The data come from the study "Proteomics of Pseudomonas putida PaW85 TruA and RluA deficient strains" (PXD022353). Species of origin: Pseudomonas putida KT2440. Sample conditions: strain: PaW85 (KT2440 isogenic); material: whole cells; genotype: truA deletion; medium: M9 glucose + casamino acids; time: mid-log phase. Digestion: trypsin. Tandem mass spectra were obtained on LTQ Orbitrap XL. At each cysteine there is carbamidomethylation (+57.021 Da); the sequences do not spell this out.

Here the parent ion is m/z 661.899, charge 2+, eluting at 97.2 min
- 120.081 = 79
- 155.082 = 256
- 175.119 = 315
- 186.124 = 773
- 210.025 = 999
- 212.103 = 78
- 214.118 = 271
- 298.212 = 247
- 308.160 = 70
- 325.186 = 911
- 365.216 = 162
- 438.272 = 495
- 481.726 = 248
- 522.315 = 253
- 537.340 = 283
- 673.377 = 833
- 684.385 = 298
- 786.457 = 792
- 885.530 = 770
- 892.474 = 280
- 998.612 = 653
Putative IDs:
- NPILVIGAGANRK | 90%
Molecular formula: C58H103N19O16
Explained intensity: 54%
Backbone bonds with an ion: 5 of 12
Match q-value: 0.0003
Protein's organism: Pseudomonas putida
Measured neutral mass: 1321.783 Da
Order taken from the database: N1-P2, G7-K13
Explained peaks:
m/z 325.186: b3
m/z 673.377: y7
m/z 786.457: y8
m/z 885.530: y9
m/z 998.612: y10
m/z 438.272: b4
m/z 537.340: b5
m/z 212.103: b2
m/z 308.160: b3-NH3